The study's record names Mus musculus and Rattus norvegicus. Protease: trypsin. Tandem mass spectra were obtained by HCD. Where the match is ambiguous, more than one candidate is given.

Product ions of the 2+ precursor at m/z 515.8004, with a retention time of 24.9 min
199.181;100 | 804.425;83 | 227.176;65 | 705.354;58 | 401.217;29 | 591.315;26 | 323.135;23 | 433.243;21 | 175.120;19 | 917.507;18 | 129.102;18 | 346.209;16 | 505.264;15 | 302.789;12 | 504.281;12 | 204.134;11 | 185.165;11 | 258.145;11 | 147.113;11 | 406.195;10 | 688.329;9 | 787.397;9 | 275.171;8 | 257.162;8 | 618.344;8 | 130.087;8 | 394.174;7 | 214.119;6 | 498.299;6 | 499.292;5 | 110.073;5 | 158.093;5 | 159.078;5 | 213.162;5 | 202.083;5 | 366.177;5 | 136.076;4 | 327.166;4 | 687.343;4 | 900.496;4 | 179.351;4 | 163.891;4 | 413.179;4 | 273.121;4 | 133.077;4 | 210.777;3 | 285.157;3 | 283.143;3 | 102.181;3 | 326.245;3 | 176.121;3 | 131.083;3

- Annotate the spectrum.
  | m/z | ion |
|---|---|
| 129.10 | y1-H2O |
| 130.09 | y1-NH3 |
| 131.08 | SA-CO internal |
| 147.11 | y1 |
| 159.08 | SA internal |
| 185.17 | LV-CO internal |
| 199.18 | a2 |
| 202.08 | NS internal |
| 213.16 | LV internal |
| 214.12 | VN internal |
| 227.18 | b2 |
| 257.16 | y2-H2O |
| 258.15 | y2-NH3 |
| 273.12 | NSA internal |
| 275.17 | y2 |
| 326.25 | b3 |
| 346.21 | y3 |
| 433.24 | y4 |
| 504.28 | y5 |
| 591.32 | y6 |
| 687.34 | y7-H2O |
| 688.33 | y7-NH3 |
| 705.35 | y7 |
| 787.40 | y8-NH3 |
| 804.43 | y8 |
| 917.51 | y9 |

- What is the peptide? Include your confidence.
  ILVNSASAQK (0.99)

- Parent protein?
  CLIP-associating protein 2 (Clasp2, Q99JD4, Rattus norvegicus), residues 489 to 498.